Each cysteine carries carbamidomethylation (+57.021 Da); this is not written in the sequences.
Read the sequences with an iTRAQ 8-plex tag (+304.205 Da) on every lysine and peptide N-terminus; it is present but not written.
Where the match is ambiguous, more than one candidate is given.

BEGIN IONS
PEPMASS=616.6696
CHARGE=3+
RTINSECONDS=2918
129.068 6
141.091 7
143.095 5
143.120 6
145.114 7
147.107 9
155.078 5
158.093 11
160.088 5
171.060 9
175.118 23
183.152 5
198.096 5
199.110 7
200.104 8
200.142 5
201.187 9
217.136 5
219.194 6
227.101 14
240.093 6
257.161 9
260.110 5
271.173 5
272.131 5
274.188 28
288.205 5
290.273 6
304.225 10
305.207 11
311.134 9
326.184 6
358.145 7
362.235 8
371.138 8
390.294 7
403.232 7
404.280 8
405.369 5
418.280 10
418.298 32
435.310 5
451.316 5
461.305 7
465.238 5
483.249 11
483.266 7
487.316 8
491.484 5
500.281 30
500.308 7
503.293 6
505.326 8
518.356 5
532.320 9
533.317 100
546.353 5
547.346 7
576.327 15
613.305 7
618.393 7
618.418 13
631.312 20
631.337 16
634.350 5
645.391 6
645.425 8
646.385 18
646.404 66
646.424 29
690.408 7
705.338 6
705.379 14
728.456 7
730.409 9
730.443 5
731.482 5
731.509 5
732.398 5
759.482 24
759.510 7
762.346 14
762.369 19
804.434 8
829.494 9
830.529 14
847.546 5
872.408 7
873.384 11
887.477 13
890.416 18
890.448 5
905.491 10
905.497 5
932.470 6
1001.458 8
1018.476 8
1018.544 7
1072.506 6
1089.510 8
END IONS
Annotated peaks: 175.118 -> y1+; 274.188 -> y2+; 403.232 -> y3+; 500.281 -> y4+; 631.312 -> y5+; 762.369 -> y6+; 890.416 -> y7+; 1018.476 -> y8+; 1089.510 -> y9+; 418.298 -> b1+; 533.317 -> b2+; 646.404 -> b3+; 759.482 -> b4+; 830.529 -> b5+; 158.093 -> y1-NH3+; 257.161 -> y2-NH3+; 483.249 -> y4-NH3+; 613.305 -> y5-H2O+; 872.408 -> y7-H2O+; 873.384 -> y7-NH3+; 1001.458 -> y8-NH3+; 1072.506 -> y9-NH3+; 390.294 -> a1+; 505.326 -> a2+; 618.418 -> a3+; 200.104 -> internal AQ; 227.101 -> internal PE
Proposed peptide: LDLIAQQMMPEVR
Match confidence: confident
Monoisotopic mass: 1846.9952 Da
Explained intensity: 48%
Bonds covered: 12 of 12
Protein match: V-type proton ATPase subunit E 1 (Atp6v1e1, P50518)
Organism: Mus musculus
Measured neutral mass: 1846.987 Da

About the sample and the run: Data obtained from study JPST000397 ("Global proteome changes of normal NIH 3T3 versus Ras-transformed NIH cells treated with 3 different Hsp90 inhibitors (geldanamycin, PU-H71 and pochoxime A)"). Biological source: Mus musculus. Sample conditions: material: cultured fibroblast cells; time: 24 h treatment; medium: DMEM with 10% fetal bovine serum; mixed in run: normal NIH-3T3 and Ras-transformed NIH-3T3 cells treated with vehicle (DMSO), geldanamycin, PU-H71 or pochoxime A. Proteins were subjected to digestion with trypsin. Note that the instrument was TripleTOF 5600.